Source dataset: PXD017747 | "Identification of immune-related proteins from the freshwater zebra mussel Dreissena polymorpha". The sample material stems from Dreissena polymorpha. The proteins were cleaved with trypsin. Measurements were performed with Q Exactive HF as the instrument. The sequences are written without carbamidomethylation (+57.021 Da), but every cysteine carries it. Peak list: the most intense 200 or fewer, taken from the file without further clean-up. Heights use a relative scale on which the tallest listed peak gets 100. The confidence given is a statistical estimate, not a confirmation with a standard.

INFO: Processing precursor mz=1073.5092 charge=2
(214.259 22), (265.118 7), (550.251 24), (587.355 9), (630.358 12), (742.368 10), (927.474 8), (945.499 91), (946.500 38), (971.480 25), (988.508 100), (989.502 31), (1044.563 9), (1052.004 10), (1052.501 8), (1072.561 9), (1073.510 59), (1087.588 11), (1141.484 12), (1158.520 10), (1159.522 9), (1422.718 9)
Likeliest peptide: YEKEMTNYVPSSSPTGK[Carbamyl]GK [very low]
What each peak is: 988.508 = y10; 1073.510 = p^2; 971.480 = y10-NH3; 550.251 = b4; 1141.484 = b9-NH3; 630.358 = y6; 1087.588 = y11; 1158.520 = b9; 1159.522 = b9 M+1; 927.474 = y17^2; 265.118 = a2